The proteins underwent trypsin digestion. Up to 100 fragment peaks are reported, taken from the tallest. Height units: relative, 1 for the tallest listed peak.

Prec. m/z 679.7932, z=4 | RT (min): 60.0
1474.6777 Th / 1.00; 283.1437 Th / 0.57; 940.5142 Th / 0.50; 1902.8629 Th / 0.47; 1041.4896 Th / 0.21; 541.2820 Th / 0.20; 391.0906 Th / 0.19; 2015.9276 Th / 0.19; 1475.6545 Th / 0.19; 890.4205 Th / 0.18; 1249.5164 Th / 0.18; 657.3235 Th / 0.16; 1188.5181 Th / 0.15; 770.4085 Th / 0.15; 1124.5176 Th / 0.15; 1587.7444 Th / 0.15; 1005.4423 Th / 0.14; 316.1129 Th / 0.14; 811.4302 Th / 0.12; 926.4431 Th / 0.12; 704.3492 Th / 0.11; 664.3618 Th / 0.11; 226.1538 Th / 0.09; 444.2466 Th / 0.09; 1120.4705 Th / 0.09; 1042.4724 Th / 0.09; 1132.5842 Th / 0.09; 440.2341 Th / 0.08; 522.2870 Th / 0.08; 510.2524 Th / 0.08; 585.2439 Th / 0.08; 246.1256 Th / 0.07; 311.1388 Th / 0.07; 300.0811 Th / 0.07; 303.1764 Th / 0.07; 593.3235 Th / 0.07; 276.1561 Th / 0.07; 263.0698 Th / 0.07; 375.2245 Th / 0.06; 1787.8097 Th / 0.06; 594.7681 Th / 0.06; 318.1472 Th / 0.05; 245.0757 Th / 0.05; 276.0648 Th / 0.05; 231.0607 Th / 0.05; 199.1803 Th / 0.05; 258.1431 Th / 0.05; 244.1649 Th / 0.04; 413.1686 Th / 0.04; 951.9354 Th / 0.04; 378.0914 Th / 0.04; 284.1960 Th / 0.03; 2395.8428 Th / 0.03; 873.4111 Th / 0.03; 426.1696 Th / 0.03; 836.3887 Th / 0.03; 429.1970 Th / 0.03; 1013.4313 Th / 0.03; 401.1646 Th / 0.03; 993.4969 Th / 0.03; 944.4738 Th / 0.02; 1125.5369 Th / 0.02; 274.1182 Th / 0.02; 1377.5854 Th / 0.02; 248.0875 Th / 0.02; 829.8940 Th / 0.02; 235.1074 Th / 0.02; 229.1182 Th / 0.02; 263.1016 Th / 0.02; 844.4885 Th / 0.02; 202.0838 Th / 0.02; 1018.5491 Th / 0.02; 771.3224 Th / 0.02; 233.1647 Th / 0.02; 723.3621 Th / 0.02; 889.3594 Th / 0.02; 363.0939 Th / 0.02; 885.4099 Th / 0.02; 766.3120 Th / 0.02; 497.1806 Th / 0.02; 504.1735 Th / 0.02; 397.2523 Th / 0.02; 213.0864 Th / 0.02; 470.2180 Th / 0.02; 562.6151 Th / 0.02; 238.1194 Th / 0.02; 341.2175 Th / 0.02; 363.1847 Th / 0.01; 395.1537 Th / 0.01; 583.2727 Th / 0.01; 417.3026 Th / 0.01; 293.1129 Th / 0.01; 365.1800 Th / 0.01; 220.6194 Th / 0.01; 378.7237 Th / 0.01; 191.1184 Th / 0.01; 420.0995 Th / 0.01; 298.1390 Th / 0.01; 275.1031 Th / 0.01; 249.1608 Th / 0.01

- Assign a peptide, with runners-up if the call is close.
  YFDDC(+57.02)IDEALPKEDDWYTHQR
Probability correct: 0.99

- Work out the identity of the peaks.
  220.6194 y3^2 | 226.1538 PK internal | 229.1182 ID internal | 231.0607 DD internal | 235.1074 FD-CO internal | 245.0757 DE internal | 246.1256 C(+57.02)I-CO internal | 258.1431 KE internal | 263.1016 FD internal | 274.1182 C(+57.02)I internal | 276.0648 DC(+57.02) internal | 283.1437 a2 | 303.1764 y2 | 311.1388 b2 | 316.1129 DEA internal | 391.0906 DDC(+57.02) internal | 426.1696 b3 | 429.1970 IDEA internal | 440.2341 y3 | 504.1735 DDC(+57.02)I internal | 541.2820 y4 | 585.2439 PKEDD internal | 704.3492 y5 | 771.3224 PKEDDW internal | 829.8940 y13^2 | 873.4111 y6-NH3 | 885.4099 y14-H2O^2 | 890.4205 y6 | 951.9354 y15^2 | 1005.4423 y7 | 1120.4705 y8 | 1249.5164 y9 | 1377.5854 y10 | 1474.6777 y11 | 1587.7444 y12 | 1787.8097 y14 | 1902.8629 y15 | 2015.9276 y16
Probable co-eluting peptide: AVM(+15.99)DDFAAFVEK, charge 2, m/z 679.82; its peaks: 276.1561 y2 | 318.1472 b3 | 375.2245 y3 | 522.2870 y4 | 593.3235 y5 | 664.3618 y6 | 811.4302 y7 | 1041.4896 y9 | 1188.5181 y10